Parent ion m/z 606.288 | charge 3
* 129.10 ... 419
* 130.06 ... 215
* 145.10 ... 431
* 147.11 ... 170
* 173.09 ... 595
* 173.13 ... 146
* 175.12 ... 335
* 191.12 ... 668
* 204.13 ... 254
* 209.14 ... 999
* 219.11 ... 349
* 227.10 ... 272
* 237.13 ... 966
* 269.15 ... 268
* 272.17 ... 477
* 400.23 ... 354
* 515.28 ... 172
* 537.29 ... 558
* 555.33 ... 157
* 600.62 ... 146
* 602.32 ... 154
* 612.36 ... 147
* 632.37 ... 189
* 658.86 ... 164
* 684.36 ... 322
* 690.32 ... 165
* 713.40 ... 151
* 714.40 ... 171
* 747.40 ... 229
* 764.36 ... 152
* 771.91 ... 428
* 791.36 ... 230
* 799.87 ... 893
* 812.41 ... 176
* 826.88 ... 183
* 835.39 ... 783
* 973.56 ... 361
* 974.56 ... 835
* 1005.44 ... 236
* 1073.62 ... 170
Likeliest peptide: ISLCM(+15.99)PESQQQNTPPK (prob. 0.55); else GAGGEENKENERPSAGSK (prob. 0.15); else none of these (prob. 0.30)
More than one sequence is compatible with the scan.
Observed mass: 1815.842 Da
Annotated peaks (top candidate):
y1	147.11
y6	684.36
y7	812.41
b9	1005.44
y1-18	129.10
y14-18^2	799.87
a2	173.13
precursor-17^3	600.62

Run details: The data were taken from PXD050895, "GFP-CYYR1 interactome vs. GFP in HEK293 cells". The sample derives from Homo sapiens. Sample details: strain: HEK293; material: cell lysate; extract: GFP-Trap affinity pull-down. The digest was prepared with trypsin. MS2 spectra: HCD, acquired on Q Exactive HF-X.